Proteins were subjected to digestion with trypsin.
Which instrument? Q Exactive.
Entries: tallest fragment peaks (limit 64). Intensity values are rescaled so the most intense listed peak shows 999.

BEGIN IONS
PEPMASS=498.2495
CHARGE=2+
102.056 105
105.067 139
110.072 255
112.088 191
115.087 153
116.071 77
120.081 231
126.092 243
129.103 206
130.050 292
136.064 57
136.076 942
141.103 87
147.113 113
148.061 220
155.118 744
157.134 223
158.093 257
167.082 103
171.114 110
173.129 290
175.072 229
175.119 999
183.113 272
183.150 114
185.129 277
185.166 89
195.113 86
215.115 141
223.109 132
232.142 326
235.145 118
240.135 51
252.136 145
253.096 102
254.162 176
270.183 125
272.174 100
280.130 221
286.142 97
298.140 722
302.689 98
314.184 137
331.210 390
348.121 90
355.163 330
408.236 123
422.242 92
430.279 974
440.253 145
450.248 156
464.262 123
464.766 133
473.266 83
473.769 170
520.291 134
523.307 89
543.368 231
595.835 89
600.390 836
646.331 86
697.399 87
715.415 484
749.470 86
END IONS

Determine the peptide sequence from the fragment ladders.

From precursor m/z 498.2495 and charge 2+, the neutral mass comes to 994.484 Da.

y series from the C-terminal end, starting value H2O + H+ (19.018):
y1 175.119: +156.101 = R
y2 232.142: +57.023 = G
y3 331.210: +99.068 = V
y4 430.279: +99.069 = V
y5 543.368: +113.089 = L/I
y6 600.390: +57.022 = G
y7 715.415: +115.025 = D
Subtract the last y ion from the whole peptide (MH+): 280.08 = an unassigned stretch

Partial sequence: <gap 280.08>DGLVVGR. Each L may be isoleucine.

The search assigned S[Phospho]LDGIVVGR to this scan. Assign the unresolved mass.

280.08 = S[Phospho]L (calculated 280.082)
Whole peptide: calculated 994.485 Da, measured 994.484.

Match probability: 0.99
Marked peaks: y_1 175.119, y_2 232.142, y_3 331.210, y_4 430.279, y_5 543.368, y_6 600.390, y_7 715.415, y_1-NH3 158.093, y_2-NH3 215.115, y_3-NH3 314.184, y_7-H2O 697.399, b_2-H3PO4 183.113, b_3-H3PO4 298.140, b_4-H3PO4 355.163, a_2 253.096, int GI 171.114, int GIV 270.183, int LDG 286.142, immonium R-NH3 112.088